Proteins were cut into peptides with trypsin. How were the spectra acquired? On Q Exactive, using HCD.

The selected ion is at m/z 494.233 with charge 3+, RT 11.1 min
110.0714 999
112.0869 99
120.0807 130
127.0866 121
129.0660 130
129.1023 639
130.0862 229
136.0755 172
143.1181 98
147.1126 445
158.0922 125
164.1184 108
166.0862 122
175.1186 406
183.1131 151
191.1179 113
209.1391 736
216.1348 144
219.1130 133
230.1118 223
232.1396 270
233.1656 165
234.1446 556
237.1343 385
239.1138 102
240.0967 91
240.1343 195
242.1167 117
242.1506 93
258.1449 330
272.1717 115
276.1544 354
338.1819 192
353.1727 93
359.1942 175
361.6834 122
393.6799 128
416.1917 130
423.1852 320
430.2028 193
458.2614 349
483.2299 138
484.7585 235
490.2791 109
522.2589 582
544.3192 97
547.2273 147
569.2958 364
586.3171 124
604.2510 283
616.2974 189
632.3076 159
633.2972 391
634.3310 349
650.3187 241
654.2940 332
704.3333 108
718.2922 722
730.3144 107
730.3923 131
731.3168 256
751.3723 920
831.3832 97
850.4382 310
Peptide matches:
1. M(ox)RQDGNLQVM(ox)EK, weak, 50%
2. M(ox)RQDGNIQVM(ox)EK, weak, 50%
The sequence fits with Ile and with Leu.
Assigned peaks (best match): 112.09 imm(R-NH3); 129.10 y1-H2O; 130.09 y1-NH3; 147.11 y1; 258.14 y2-H2O; 276.15 y2; 359.19 y3-CH4SO; 416.19 b7^2; 423.19 y3; 458.26 y4-CH4SO; 483.23 b4-CH4SO; 522.26 y4; 547.23 b4; 586.32 y5-CH4SO; 604.25 b5; 632.31 y5-H2O; 633.30 y5-NH3; 650.32 y5; 654.29 b6-CH4SO; 718.29 b6; 831.38 b7